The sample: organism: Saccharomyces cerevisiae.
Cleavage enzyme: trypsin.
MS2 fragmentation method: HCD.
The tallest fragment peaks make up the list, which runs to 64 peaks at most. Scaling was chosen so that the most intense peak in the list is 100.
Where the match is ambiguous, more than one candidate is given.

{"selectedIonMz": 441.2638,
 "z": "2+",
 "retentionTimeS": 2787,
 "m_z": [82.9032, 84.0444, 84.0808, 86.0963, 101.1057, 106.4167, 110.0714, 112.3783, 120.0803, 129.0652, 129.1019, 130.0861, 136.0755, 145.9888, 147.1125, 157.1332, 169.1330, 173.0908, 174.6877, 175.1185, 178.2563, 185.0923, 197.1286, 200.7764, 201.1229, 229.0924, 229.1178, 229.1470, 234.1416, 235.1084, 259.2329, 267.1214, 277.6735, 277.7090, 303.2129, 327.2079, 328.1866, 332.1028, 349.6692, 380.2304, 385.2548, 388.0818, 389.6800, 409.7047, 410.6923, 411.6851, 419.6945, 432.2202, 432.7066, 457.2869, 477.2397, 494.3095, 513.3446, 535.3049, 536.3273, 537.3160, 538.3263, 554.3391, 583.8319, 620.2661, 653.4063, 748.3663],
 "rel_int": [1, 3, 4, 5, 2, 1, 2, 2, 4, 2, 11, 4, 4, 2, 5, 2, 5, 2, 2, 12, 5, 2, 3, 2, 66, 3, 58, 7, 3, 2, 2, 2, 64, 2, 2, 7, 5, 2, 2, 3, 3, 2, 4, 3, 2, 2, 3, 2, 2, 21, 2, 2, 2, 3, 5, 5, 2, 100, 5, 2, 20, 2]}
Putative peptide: DIVPPGKR
Confidence: firm, 99%
Modified residues: none; Elemental formula: C39H68N12O11; Calculated mass: 880.5131 Da; Share of listed intensity explained: 76%; Bonds covered: 5 of 7; Order taken from the database: D1-I2, P5-G6
Annotation: 84.08 -> imm(K-NH3) | 86.10 -> imm(L/I) | 101.11 -> imm(K) | 169.13 -> int. VP-CO | 175.12 -> y1 | 197.13 -> int. VP | 201.12 -> a2 | 229.12 -> b2 | 229.15 -> y4++ | 277.67 -> y5++ | 303.21 -> y2 | 327.21 -> y6++ | 328.19 -> b3 | 380.23 -> int. PPGK | 457.29 -> y4 | 537.32 -> y5-NH3 | 554.34 -> y5 | 653.41 -> y6